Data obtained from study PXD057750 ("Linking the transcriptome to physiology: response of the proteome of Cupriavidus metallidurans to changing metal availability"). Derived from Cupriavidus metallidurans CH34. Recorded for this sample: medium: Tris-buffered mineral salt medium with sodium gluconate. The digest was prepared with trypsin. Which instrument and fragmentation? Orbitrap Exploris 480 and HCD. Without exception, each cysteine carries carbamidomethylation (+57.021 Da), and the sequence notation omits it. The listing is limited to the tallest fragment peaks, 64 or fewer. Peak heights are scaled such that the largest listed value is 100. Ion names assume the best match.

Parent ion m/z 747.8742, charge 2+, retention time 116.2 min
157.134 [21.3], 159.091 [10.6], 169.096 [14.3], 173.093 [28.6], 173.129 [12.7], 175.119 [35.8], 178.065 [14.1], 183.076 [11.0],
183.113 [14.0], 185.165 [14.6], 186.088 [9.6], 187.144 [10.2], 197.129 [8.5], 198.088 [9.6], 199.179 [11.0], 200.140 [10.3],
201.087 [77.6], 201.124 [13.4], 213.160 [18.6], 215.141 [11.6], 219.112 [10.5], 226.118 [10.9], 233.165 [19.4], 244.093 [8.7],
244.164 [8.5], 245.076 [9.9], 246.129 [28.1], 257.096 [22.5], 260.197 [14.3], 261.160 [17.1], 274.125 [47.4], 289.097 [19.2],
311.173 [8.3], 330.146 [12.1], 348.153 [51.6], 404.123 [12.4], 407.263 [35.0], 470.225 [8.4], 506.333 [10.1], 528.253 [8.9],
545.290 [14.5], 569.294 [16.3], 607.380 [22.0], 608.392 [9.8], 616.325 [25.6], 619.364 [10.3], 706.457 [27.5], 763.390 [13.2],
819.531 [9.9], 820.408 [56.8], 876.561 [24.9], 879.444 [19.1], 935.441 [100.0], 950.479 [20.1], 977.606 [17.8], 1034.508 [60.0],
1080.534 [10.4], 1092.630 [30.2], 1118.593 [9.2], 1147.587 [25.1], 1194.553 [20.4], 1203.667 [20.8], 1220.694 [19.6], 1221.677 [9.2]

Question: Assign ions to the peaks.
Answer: 175.12 = y(1) +R, 545.29 = y(5), 616.33 = y(6) +A, 763.39 = y(7) +F, 820.41 = y(8) +G, 935.44 = y(9) +D, 1034.51 = y(10) +V, 1147.59 = y(11) +L, 201.09 = b(2) +EA, 348.15 = b(3) +F, 950.48 = b(9), 528.25 = y(5)-NH3, 183.08 = b(2)-H2O, 330.15 = b(3)-H2O, 173.09 = a(2), 169.10 = int AP, 185.17 = int LV-CO, 213.16 = int LV, 219.11 = int AF, 233.17 = int FL-CO, 261.16 = int FL

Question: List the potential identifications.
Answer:
#1 EAFLVDGFAPMAAR	0.99